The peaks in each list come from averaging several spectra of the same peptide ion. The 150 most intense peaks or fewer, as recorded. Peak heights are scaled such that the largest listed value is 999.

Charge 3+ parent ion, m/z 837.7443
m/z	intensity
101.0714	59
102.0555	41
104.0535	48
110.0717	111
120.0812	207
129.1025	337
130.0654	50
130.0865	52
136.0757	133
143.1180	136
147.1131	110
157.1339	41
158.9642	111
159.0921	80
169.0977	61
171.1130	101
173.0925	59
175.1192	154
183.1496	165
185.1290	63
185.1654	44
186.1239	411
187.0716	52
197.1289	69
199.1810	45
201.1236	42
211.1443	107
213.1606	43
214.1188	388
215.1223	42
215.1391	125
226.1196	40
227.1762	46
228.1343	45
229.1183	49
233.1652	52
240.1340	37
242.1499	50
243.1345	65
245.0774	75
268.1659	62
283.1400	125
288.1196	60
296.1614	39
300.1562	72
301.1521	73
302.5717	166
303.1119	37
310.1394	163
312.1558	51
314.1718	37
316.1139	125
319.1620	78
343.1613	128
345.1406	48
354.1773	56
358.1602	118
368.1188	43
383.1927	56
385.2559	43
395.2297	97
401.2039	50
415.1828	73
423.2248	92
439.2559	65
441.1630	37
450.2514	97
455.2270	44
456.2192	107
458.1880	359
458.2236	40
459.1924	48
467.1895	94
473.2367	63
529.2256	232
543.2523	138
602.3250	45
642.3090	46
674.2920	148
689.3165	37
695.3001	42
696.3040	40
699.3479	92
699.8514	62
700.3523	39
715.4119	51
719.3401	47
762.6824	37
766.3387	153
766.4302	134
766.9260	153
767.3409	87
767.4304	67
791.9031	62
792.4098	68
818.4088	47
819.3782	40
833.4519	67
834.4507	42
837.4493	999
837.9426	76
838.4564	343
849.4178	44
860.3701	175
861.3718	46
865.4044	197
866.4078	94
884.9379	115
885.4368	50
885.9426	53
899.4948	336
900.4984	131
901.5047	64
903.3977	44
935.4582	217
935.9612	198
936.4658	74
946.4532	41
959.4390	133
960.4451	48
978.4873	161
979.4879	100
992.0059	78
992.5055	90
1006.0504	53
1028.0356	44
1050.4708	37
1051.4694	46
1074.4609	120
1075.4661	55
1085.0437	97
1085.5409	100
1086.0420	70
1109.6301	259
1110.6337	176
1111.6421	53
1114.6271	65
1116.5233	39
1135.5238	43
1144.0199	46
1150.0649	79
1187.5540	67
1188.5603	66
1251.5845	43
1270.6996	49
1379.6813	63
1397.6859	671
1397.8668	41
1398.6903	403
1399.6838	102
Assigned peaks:
- 102.0555: immonium E
- 104.0535: immonium M
- 110.0717: immonium H
- 129.1025: y1-H2O
- 130.0865: y1-NH3
- 147.1131: y1
- 157.1339: internal AL-CO
- 159.0921: immonium W
- 173.0925: internal TA
- 183.1496: internal PL-CO
- 185.1290: internal AL
- 186.1239: a2
- 187.0716: internal DA
- 197.1289: internal LT-H2O
- 199.1810: internal LL-CO
- 201.1236: internal LD-CO
- 211.1443: internal PL
- 214.1188: b2
- 215.1223: b2 iso1
- 215.1391: internal LT
- 227.1762: internal LL
- 229.1183: internal LD
- 243.1345: internal IE
- 245.0774: internal ED
- 288.1196: internal TAD
- 300.1562: internal DAL
- 301.1521: y3-H2O
- 316.1139: internal EDA
- 319.1620: y3
- 343.1613: b3
- 345.1406: internal TADG
- 358.1602: internal IED
- 401.2039: internal DALT
- 439.2559: internal PLLD
- 456.2192: y4
- 458.1880: b4
- 459.1924: b4 iso1
- 529.2256: b5
- 543.2523: y5
- 642.3090: b6
- 674.2920: y6
- 699.3479: y12^2
- 699.8514: y12^2 iso1
- 700.3523: y12^2 iso2
- 791.9031: y14^2
- 792.4098: y14^2 iso1
- 849.4178: y15^2
- 860.3701: y7
- 861.3718: y7 iso1
- 884.9379: y16^2
- 885.4368: y16^2 iso1
- 885.9426: y16^2 iso2
- 935.4582: y17^2
- 935.9612: y17^2 iso1
- 936.4658: y17^2 iso2
- 959.4390: y8
- 960.4451: y8 iso1
- 992.0059: y18^2
- 992.5055: y18^2 iso1
- 1074.4609: y9
- 1075.4661: y9 iso1
- 1085.0437: y20^2
- 1085.5409: y20^2 iso1
- 1086.0420: y20^2 iso2
- 1187.5540: y10
- 1188.5603: y10 iso1
- 1379.6813: y12-H2O
- 1397.6859: y12
- 1398.6903: y12 iso1
- 1399.6838: y12 iso2
Top candidate: (carb)-GIEDALTADGKPLLDVWMSHGDK (0.99)
PTMs: carbamylation on the N-terminus | Chemical formula: C109H171N29O37S | Calculated monoisotopic mass: 2510.2111 Da | Bonds covered: 18 of 22 | Protein's organism: Escherichia coli

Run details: Source species: Escherichia coli. The data were collected using HCD fragmentation.